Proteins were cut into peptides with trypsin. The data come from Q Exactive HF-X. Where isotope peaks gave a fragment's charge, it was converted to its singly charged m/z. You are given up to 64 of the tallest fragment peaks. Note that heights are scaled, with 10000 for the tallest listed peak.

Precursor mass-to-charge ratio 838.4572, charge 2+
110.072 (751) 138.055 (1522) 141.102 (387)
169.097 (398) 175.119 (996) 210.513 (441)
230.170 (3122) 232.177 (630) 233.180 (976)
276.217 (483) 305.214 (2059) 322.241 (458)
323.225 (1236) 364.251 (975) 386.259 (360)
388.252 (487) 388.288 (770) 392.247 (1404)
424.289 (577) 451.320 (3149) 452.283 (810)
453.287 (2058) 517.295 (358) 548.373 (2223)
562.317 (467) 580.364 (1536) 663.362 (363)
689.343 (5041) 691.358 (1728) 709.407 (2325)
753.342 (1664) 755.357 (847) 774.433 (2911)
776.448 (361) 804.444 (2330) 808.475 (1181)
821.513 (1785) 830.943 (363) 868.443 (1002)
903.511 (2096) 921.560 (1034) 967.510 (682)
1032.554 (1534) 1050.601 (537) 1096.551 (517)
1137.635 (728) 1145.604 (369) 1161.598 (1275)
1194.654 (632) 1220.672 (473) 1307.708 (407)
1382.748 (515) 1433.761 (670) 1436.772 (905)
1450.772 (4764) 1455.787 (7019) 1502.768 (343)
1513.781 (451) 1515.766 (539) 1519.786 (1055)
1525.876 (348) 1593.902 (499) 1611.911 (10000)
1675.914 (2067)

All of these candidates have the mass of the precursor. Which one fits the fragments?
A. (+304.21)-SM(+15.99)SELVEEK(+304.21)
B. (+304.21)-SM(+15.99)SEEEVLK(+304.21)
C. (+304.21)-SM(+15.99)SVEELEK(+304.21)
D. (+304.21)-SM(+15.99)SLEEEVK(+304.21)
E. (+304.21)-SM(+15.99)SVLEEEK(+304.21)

Chosen: A ((+304.21)-SM(+15.99)SELVEEK(+304.21)). Matching b and y ions: 12 for A, 6 for B, 6 for C, 6 for D and 8 for E.

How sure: confident
Matched peaks: {"y1": 451.320, "y2": 580.364, "y3": 709.407, "y4": 808.475, "y5": 921.560, "y6": 1050.601, "y7": 1137.635, "b1": 392.247, "b4": 755.357, "b5": 868.443, "b6": 967.510, "b7": 1096.551, "y5-H2O^2": 452.283, "y6-NH3^2": 517.295, "y8-CH4SO": 1220.672, "b3-CH4SO": 562.317, "b4-CH4SO": 691.358, "b5-CH4SO": 804.444, "b6-CH4SO": 903.511, "b7-CH4SO": 1032.554, "b8-CH4SO": 1161.598, "a1": 364.251, "precursor": 1675.914, "intact tag": 305.214}